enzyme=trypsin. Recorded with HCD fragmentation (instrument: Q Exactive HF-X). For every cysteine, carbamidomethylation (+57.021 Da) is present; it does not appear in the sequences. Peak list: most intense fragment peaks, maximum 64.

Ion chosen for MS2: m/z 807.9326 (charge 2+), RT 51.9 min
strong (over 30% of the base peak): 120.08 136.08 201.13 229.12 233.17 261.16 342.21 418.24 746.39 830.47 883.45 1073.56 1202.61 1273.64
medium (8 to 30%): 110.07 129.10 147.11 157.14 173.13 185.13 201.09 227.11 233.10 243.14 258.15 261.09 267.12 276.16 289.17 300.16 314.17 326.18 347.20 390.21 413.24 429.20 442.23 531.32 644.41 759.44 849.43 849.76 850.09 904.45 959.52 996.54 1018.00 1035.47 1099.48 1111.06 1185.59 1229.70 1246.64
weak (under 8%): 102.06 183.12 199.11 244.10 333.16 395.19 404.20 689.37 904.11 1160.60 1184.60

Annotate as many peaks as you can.
229.12 [b(2)]; 342.21 [b(3)]; 1073.56 [y(10)]; 201.13 [a(2)]; 1202.61 [y(11)]; 830.47 [y(8)]; 418.24 [y(4)]; 1273.64 [y(12)]; 531.32 [y(5)]; 347.20 [y(3)]; 300.16 [int(DLA)]; 959.52 [y(9)]; 759.44 [y(7)]; 429.20 [int(DLAE)]; 147.11 [y(1)]; 644.41 [y(6)]; 129.10 [y(1)-H2O]; 413.24 [b(4)]; 276.16 [y(2)]; 258.15 [y(2)-H2O]; 1185.59 [y(11)-NH3]; 314.17 [int(LAE)]; 102.06 [imm. E]; 1184.60 [y(11)-H2O]

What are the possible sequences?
{"IDLAENEADILAAEK": "90%"}

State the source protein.
EutP/PduV family microcompartment system protein (RAK27_04020, A0AAW9K303, Carnobacterium maltaromaticum), residues 99 to 113.

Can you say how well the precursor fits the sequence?
From the calculated m/z, 807.9147, an error of +22.2 ppm follows.

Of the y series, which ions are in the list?
y1, y2, y3, y4, y5, y6, y7, y8, y9, y10, y11 and y12.

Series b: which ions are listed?
b2, b3 and b4.